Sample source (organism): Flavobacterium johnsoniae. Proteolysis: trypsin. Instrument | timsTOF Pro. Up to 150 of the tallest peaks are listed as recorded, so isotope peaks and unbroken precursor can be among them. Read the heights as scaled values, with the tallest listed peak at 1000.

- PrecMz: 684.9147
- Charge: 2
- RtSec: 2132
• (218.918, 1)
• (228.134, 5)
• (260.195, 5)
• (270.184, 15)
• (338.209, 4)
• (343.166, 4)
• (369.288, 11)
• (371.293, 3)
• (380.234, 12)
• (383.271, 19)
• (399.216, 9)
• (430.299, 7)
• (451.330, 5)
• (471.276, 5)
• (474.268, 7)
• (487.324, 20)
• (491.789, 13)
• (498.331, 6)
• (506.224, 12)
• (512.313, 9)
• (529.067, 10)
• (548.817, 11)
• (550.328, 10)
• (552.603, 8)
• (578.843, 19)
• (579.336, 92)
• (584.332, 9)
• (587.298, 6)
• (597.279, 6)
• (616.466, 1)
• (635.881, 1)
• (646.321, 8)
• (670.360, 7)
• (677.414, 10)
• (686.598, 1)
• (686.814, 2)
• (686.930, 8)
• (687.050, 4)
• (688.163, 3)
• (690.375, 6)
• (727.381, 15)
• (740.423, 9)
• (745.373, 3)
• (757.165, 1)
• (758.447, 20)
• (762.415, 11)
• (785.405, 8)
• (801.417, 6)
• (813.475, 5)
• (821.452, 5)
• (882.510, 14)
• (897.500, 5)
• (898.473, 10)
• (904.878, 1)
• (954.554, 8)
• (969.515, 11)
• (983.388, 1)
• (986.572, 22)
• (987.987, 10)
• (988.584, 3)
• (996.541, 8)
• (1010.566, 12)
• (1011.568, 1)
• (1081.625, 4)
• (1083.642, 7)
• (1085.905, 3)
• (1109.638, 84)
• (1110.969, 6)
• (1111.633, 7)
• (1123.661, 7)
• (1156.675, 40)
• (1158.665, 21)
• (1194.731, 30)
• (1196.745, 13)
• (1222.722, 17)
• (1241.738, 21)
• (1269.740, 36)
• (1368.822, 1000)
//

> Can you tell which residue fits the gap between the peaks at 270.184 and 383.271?
The interval measures 113.087 and matches leucine or isoleucine (L/I), residue mass 113.084.

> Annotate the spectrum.
y2 260.195
b3 270.184
b4 383.271
y4 430.299
y5 487.324
y10^2+ 550.328
y11^2+ 578.843
y6-H2O 584.332
y7 758.447
b8 882.510
y9 986.572
b10 996.541
y10-H2O 1081.625
b11 1109.638
y11 1156.675
a12 1194.731
b12 1222.722
y12 1269.740
precursor 1368.822

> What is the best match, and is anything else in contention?
VIGIIDRDGGLIK
Certainty: 99%
Other contenders: none found

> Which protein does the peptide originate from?
Amino acid dehydrogenase (BKM63_03625, A0A1J7BXF1), residues 232 to 244 (shared; other genes: 1).

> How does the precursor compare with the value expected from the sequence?
We calculate m/z 684.9141, so the error is +0.9 ppm.

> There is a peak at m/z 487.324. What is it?
The ion at m/z 487.324 is y5, corresponding to the last 5 residues (GGLIK), charge 1+.

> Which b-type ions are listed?
b3, b4, b8, b10, b11 and b12.